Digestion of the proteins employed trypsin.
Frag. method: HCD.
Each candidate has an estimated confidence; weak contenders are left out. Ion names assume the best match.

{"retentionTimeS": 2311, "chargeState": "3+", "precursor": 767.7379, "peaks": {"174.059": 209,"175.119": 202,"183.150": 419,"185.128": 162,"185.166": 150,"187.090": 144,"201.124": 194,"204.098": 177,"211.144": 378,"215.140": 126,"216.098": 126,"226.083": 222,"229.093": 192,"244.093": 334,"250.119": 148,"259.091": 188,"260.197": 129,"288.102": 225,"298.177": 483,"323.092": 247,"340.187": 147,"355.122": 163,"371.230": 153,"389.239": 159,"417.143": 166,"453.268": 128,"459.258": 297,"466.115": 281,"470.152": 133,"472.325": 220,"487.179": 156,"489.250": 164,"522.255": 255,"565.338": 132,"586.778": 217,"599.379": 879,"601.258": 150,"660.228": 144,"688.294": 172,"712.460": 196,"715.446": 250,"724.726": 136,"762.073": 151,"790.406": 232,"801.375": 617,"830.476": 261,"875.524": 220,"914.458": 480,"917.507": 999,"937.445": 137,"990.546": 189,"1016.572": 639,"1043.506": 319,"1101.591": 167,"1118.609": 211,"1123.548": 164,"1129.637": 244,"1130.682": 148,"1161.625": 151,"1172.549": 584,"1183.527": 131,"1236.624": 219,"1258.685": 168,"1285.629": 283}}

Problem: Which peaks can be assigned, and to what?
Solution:
* 175.119 = y1
* 472.325 = y4
* 715.446 = y6
* 830.476 = y7
* 917.507 = y8
* 459.258 = y8 2+
* 1016.572 = y9
* 565.338 = y10 2+
* 1258.685 = y11
* 724.726 = y19 3+
* 601.258 = b5
* 688.294 = b6
* 801.375 = b7
* 914.458 = b8
* 1043.506 = b9
* 522.255 = b9 2+
* 1172.549 = b10
* 586.778 = b10 2+
* 1285.629 = b11
* 762.073 = parent-NH3 3+
* 185.128 = int. AI
* 201.124 = int. SL
* 259.091 = int. EE

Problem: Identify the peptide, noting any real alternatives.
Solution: {"EREADSLIEELVSDKDAIIR": 0.99}